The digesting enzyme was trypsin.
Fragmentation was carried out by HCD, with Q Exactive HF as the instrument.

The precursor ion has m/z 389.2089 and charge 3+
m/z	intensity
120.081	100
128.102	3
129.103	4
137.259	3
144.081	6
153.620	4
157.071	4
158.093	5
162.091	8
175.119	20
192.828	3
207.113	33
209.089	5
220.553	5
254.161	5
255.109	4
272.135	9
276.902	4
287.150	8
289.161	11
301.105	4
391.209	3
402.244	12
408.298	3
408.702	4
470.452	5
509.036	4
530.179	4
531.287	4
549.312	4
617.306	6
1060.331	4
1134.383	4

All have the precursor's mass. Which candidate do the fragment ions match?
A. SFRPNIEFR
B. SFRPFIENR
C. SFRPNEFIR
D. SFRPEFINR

SFRPEFINR, choice D.

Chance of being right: 99%
Assigned peaks:
* 120.081 = Imm-F
* 158.093 = y1-NH3+
* 175.119 = y1+
* 207.113 = a2+
* 254.161 = int RP
* 272.135 = y2-NH3+
* 289.161 = y2+
* 391.209 = b3+
* 402.244 = y3+
* 531.287 = y8-NH3++
* 549.312 = y4+
* 617.306 = b5+